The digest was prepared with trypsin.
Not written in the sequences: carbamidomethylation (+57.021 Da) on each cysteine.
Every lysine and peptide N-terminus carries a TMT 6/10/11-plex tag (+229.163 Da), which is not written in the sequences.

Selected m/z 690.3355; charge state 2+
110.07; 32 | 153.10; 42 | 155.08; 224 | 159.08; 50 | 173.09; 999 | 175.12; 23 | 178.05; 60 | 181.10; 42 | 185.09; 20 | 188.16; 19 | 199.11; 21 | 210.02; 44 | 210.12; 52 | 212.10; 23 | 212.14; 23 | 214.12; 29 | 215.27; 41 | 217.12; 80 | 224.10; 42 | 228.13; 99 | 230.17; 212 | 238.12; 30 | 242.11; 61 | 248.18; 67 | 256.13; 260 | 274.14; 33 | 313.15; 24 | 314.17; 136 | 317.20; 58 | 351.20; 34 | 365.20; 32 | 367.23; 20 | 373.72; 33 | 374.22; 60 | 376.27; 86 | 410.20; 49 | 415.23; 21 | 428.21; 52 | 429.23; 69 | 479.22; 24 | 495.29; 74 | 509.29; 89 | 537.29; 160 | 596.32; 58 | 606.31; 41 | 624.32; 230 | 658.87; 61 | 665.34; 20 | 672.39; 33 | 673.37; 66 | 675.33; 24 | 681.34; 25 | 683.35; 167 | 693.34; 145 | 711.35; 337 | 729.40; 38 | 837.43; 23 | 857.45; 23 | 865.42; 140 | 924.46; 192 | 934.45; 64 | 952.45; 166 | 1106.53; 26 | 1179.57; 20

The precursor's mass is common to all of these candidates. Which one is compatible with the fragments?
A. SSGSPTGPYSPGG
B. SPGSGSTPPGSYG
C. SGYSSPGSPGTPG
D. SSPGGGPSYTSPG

C, which is SGYSSPGSPGTPG. Looking at matched b and y ions, we get 1 for A, 1 for B, 11 for C and 2 for D.

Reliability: 0.99
Ions assigned: 155.08 y2-H2O | 159.08 internal GT | 173.09 y2 | 181.10 internal TP-H2O | 185.09 internal SP | 199.11 internal TP | 224.10 internal SPG-H2O | 230.17 tag ion | 242.11 internal SPG | 256.13 y3-H2O | 274.14 y3 | 313.15 y4-H2O | 317.20 b1 | 374.22 b2 | 410.20 y5-H2O | 428.21 y5 | 509.29 a3 | 537.29 b3 | 596.32 a4 | 606.31 b4-H2O | 624.32 b4 | 683.35 a5 | 693.34 b5-H2O | 711.35 b5 | 837.43 a7 | 865.42 b7 | 924.46 a8 | 934.45 b8-H2O | 952.45 b8 | 1106.53 b10